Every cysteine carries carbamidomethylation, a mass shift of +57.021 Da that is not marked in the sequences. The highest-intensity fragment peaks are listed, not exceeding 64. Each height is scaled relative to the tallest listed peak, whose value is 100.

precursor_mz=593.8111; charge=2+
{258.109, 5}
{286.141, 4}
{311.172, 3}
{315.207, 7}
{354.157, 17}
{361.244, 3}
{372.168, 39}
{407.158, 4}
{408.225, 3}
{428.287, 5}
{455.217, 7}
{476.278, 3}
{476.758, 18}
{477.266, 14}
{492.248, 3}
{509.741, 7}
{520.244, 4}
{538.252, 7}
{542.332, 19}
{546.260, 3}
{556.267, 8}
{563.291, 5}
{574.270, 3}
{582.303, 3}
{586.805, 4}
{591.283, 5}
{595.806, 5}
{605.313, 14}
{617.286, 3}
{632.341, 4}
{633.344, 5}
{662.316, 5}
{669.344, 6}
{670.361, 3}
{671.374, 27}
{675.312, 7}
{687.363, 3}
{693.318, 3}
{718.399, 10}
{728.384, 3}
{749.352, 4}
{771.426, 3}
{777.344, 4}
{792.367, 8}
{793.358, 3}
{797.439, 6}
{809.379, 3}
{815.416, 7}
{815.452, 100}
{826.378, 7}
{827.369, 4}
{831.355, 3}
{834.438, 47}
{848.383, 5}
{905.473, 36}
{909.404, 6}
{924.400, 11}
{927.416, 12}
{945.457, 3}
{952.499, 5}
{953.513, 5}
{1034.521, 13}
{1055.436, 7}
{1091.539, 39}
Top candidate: SFHPIEDTLK
Confidence: 99%
Modified residues: none
Elemental formula: C54H83N13O17
Calculated monoisotopic mass: 1185.6030 Da
Error: +3.9 ppm
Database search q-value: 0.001
Observed mass: 1185.608 Da
Termini: one end was not made by the enzyme
Order not fixed by the main ion series: S1-F2, L9-K10
Peak identities: 815.45 -> y7, 372.17 -> b3, 476.76 -> y8^2+, 354.16 -> b3-H2O, 605.31 -> y5, 927.42 -> b8, 718.40 -> y6, 826.38 -> b7, 455.22 -> b8-H2O^2+, 669.34 -> int. PIEDTL, 909.40 -> b8-H2O, 797.44 -> y7-H2O, 952.50 -> y8, 408.23 -> y7^2+, 582.30 -> b5, 361.24 -> y3, 476.28 -> y4

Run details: Sample origin: Adineta vaga. Cleavage enzyme: trypsin. The instrument used was timsTOF Pro.